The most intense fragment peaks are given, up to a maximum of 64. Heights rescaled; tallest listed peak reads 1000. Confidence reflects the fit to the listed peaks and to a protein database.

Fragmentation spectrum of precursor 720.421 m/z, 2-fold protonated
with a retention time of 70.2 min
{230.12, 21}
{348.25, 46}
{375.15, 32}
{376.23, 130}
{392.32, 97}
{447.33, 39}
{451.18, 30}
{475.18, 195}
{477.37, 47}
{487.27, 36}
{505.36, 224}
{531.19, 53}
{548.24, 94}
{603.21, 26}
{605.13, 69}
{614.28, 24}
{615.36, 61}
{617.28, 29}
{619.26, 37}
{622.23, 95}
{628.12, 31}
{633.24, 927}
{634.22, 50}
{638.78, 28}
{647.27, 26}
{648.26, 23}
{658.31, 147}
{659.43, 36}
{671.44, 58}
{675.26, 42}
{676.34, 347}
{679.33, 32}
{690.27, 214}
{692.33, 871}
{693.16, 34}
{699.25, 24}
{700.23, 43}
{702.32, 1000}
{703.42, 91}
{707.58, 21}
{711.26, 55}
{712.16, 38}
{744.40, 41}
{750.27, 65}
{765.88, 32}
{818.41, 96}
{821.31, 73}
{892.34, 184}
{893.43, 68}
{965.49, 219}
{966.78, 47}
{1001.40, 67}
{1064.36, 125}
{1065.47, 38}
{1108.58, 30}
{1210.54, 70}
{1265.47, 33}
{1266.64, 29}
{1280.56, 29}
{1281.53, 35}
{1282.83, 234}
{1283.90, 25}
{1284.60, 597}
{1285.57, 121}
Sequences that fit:
- [+304.2071]-AVFGAAAPYLR - 99%
Molecular formula: C62[13C]7H107N15[15N]2O16 | Theoretical neutral mass: 1438.8257 Da | Species: Homo sapiens | Order not fixed by the main ion series: Y9-L10
Identified fragments: 348.25 [a1]; 376.23 [b1]; 447.33 [a2]; 451.18 [y3]; 475.18 [b2]; 531.19 [y4-NH3]; 548.24 [y4]; 619.26 [y5]; 622.23 [b3]; 679.33 [b4]; 690.27 [y6]; 711.26 [p-H2O 2+]; 744.40 [y7-NH3]; 750.27 [b5]; 818.41 [y8]; 821.31 [b6]; 892.34 [b7]; 893.43 [b7 isotope]; 965.49 [y9]; 1064.36 [y10]; 1065.47 [y10 isotope]; 1265.47 [b10]; 1266.64 [b10 isotope]

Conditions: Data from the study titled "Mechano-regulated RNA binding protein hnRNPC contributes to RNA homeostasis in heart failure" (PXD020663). In terms of species, the sample is from Homo sapiens. Peptides were produced with trypsin as the protease. Fragment spectra were generated by CID and measured on Orbitrap Fusion Lumos. The fragment scans are low resolution (about ±0.5 m/z).